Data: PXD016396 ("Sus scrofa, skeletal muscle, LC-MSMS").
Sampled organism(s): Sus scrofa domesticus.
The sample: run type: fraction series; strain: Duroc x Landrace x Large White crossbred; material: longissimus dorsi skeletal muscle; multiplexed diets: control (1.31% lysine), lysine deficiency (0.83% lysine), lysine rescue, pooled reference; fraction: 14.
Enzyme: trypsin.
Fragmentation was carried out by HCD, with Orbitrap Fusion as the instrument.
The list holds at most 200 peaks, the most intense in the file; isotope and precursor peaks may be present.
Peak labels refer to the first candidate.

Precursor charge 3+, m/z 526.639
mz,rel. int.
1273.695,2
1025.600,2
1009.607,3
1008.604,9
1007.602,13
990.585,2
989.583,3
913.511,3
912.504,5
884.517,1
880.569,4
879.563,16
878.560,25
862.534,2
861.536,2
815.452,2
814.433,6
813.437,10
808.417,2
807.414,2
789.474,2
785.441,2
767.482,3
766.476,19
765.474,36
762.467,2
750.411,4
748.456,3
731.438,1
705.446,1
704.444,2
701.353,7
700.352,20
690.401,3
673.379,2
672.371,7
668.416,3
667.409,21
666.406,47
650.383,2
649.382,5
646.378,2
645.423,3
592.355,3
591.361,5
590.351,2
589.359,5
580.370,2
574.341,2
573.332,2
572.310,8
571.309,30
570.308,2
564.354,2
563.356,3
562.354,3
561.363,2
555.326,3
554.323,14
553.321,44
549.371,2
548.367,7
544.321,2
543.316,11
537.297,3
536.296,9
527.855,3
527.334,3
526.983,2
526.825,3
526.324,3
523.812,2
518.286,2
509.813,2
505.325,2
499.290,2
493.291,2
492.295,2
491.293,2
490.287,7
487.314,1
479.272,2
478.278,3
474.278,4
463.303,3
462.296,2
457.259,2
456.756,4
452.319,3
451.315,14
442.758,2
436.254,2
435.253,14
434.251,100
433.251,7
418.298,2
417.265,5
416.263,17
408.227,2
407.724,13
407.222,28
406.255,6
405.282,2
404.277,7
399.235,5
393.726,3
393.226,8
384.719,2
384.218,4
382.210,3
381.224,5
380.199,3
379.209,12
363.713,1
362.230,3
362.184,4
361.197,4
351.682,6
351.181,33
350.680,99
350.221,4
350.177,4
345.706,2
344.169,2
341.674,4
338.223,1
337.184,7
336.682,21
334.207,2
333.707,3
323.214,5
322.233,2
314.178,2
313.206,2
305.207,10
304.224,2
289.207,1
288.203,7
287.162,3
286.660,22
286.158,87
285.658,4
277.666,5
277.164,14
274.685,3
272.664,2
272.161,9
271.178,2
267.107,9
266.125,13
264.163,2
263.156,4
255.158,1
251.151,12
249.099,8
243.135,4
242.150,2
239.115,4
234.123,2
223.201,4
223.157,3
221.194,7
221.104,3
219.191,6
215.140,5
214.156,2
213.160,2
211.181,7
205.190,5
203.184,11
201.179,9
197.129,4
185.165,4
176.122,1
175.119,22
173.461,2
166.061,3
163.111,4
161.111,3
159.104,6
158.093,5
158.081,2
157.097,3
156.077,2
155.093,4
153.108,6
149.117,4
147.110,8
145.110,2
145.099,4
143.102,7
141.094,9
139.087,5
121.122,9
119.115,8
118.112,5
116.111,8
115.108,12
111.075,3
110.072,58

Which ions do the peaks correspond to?
175.12 is y1, 288.20 is y2, 416.26 is y3, 553.32 is y4, 277.16 is y4++, 666.41 is y5, 333.71 is y5++, 765.47 is y6, 878.56 is y7, 1007.60 is y8, 434.25 is b1, 571.31 is b2, 286.16 is b2++, 700.35 is b3, 350.68 is b3++, 813.44 is b4, 407.22 is b4++, 912.50 is b5, 456.76 is b5++, 1025.60 is b6, 158.09 is y1-NH3, 271.18 is y2-NH3, 399.24 is y3-NH3, 536.30 is y4-NH3, 649.38 is y5-NH3, 748.46 is y6-NH3, 861.54 is y7-NH3, 989.58 is y8-H2O, 341.67 is b3-H2O++, 1273.70 is b8-NH3, 406.26 is a1, 543.32 is a2, 672.37 is a3, 785.44 is a4, 884.52 is a5, 185.17 is internal LV-CO, 213.16 is internal LV, 214.16 is internal QL-CO, 215.14 is internal EL-CO, 223.16 is internal LH-CO, 239.12 is internal HE-CO, 242.15 is internal QL, 243.14 is internal EL, 249.10 is internal HE-H2O, 251.15 is internal LH, 266.13 is internal HQ, 267.11 is internal HE, 350.22 is internal VLH, 379.21 is internal LHQ, 463.30 is internal LVLH, 478.28 is internal VLHQ, 492.30 is internal LHQL, 110.07 is immonium H, 115.11 is reporter ion, 116.11 is reporter ion, 118.11 is reporter ion, 119.12 is reporter ion, 121.12 is reporter ion, 111.08 is immonium H iso1, 176.12 is y1 iso1, 277.67 is y4++ iso1, 286.66 is b2++ iso1, 287.16 is b2++ iso2, 289.21 is y2 iso1, 334.21 is y5++ iso1, 351.18 is b3++ iso1, 351.68 is b3++ iso2, 407.72 is b4++ iso1, 408.23 is b4++ iso2, 417.27 is y3 iso1, 435.25 is b1 iso1, 436.25 is b1 iso2, 457.26 is b5++ iso1, 537.30 is y4-NH3 iso1, 544.32 is a2 iso1, 554.32 is y4 iso1, 555.33 is y4 iso2, 572.31 is b2 iso1, 650.38 is y5-NH3 iso1, 667.41 is y5 iso1, 668.42 is y5 iso2, 673.38 is a3 iso1, 701.35 is b3 iso1, 766.48 is y6 iso1, 767.48 is y6 iso2, 814.43 is b4 iso1, 862.53 is y7-NH3 iso1, 879.56 is y7 iso1, 880.57 is y7 iso2, 913.51 is b5 iso1, 990.59 is y8-H2O iso1, 1008.60 is y8 iso1, 1009.61 is y8 iso2

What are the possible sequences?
{"(+304.21)-EHELVLHQLR": 0.99}

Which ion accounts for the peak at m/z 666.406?
The peak at m/z 666.406 is assigned to y5, which represents the last 5 residues (LHQLR), charge 1+.

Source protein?
Myosin-2 (MYH2, Q9TV63), residues 689 to 698 (other genes whose proteins hold it: 5).

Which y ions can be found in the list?
y1, y2, y3, y4, y5, y6, y7 and y8.